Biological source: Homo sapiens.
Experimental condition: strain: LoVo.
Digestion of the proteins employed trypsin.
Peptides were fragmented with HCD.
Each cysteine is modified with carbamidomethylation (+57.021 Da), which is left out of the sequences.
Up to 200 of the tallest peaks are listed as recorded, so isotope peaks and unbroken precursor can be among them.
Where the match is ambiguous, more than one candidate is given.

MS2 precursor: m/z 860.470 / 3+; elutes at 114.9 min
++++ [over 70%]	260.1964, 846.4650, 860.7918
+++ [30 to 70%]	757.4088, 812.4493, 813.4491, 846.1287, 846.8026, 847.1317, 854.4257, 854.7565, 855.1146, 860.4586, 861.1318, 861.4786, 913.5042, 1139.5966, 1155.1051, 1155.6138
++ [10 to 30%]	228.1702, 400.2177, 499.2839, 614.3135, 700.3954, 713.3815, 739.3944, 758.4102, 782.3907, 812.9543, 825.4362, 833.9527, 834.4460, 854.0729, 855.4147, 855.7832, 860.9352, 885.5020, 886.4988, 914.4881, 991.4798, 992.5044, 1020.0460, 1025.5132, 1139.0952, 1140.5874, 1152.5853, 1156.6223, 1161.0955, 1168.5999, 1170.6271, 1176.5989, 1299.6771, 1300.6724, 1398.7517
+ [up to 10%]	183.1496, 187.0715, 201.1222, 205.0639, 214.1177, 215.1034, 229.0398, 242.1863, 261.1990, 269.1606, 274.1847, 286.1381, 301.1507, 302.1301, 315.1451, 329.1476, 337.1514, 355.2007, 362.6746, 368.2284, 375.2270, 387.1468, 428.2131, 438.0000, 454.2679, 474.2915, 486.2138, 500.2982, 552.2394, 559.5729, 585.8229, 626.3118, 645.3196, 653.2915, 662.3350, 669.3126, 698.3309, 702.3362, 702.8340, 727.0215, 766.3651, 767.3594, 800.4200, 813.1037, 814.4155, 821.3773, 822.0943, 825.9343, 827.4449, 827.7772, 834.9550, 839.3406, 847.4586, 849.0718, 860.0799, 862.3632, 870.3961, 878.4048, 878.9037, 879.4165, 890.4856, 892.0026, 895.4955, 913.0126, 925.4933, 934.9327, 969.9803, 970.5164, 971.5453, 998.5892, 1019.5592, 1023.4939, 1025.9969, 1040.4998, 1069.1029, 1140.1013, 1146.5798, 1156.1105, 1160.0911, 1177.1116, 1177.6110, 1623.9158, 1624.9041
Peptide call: VKGDVDVSLPK[Carbamyl]VEGDLKGPEVDIK (99%)
Modifications: carbamylation on K11
Calculated monoisotopic mass: 2578.3854 Da
Share of listed intensity explained: 34%
Cleavages seen: 18 of 23
Order not shown by the fragments: G3-D4, P10-K11, G14-D15, P19-E20, I23-K24
Ion assignments:
187.0715,int(EG)
201.1222,int(SL)
215.1034,int(DV)
228.1702,b_2+
242.1863,y_2-H2O+
260.1964,y_2+
261.1990,y_2+ iso1
269.1606,int(PK[Carbamyl])
286.1381,int(VEG)
301.1507,int(KGD)
368.2284,int(PK[Carbamyl]V)
375.2270,y_3+
400.2177,b_4+
474.2915,y_4+
499.2839,b_5+
585.8229,y_11++
614.3135,b_6+
700.3954,y_6+
713.3815,b_7+
739.3944,y_7-H2O+
757.4088,y_7+
758.4102,y_7+ iso1
782.3907,b_8-H2O+
800.4200,b_8+
825.4362,y_15-NH3++
825.9343,y_15-NH3++ iso1
827.4449,y_23+++
827.7772,y_23+++ iso1
833.9527,y_15++
885.5020,y_8+
886.4988,y_8+ iso1
890.4856,y_16++
895.4955,b_9-H2O+
913.5042,b_9+
925.4933,y_17-NH3++
998.5892,y_9+
1139.0952,y_21-H2O++
1139.5966,y_21-NH3++
1140.1013,y_21-NH3++ iso1
1170.6271,y_11+
1176.5989,y_22++
1299.6771,y_12+
1300.6724,y_12+ iso1
1398.7517,y_13+